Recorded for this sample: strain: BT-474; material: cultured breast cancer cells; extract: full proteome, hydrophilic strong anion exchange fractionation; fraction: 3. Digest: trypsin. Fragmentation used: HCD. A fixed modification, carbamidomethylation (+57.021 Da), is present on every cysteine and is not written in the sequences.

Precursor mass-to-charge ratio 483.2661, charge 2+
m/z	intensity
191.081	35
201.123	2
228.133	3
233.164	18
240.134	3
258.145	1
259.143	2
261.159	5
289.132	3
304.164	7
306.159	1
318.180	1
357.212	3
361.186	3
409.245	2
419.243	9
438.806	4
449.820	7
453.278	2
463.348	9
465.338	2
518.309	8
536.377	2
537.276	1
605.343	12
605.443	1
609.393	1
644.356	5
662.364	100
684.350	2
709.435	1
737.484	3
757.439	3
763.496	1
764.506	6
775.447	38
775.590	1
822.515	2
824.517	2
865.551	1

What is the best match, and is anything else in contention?
[+43.0058]-FLGSVIMR
Confidence in the match: very high

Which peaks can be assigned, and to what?
y6: 662.36
y7: 775.45
b1: 191.08
y5: 605.34
y3: 419.24
y4: 518.31
b2: 304.16
y6-H2O: 644.36
internal LGSV: 357.21
y2-NH3: 289.13
y7-H2O: 757.44
internal LGS-H2O: 240.13
b3: 361.19
y2: 306.16
internal LGS: 258.15

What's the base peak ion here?
You are looking at y6 at m/z 662.364, which corresponds to the last 6 residues (GSVIMR), charge 1+.